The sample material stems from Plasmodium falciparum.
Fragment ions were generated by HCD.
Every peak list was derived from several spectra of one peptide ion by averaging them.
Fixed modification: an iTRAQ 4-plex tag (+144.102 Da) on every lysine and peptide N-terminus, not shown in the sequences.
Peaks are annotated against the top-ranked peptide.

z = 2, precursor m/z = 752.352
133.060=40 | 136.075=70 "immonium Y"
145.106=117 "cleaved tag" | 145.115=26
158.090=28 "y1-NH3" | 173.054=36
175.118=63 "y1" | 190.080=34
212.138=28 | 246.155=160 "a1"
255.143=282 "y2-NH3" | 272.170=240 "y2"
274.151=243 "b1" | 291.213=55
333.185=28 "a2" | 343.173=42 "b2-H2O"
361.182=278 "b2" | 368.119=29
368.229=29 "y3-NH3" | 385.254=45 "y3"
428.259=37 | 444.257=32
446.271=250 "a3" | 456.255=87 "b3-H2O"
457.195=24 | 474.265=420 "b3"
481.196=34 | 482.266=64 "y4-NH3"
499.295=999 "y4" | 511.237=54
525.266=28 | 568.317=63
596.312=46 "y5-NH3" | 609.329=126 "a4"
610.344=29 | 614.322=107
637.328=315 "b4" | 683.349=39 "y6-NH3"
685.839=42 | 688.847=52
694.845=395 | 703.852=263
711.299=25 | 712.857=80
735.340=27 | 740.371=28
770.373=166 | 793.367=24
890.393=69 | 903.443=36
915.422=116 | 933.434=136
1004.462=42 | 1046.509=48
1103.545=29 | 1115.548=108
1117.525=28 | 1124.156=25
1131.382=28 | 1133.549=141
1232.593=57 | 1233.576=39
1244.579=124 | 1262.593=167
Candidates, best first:
#1 ESLYS[Phospho]SNNLPR: favoured
#2 ESLYSS[Phospho]NNLPR: outside chance